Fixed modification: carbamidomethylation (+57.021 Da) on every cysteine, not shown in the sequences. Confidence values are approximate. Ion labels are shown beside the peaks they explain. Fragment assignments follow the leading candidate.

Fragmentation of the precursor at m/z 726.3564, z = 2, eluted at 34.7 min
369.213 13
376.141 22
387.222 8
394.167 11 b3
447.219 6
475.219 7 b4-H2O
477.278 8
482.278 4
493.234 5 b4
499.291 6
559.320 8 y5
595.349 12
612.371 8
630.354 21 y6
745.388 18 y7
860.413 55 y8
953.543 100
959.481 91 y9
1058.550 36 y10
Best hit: ETYVVDDAGVLS[+27.9949]R
Probability: 85%
Could also be: other [15%]
Modifications: formylation on S12
Monoisotopic mass: 1450.6940 Da
Precursor mass error: +2.9 ppm
Explained intensity: 57%
From protein: UPF0603 protein At1g54780, chloroplastic (At1g54780, Q9ZVL6)
Location: 97-109
Precursor neutral mass: 1450.698 Da
Order not fixed by the main ion series: E1-Y3, G9-R13

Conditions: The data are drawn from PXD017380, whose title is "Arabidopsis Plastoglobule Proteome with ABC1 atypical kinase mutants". Species sampled: Arabidopsis thaliana. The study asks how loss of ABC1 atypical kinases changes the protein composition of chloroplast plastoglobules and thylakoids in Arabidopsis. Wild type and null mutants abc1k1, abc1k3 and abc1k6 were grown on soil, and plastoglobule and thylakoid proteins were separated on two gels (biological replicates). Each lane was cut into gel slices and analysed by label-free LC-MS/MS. Sample details: strain: Col-0; time: 2.5 weeks growth; medium: soil, 16 hour photoperiod. The enzyme used for digestion was trypsin. The experiment used Q Exactive as its mass spectrometer.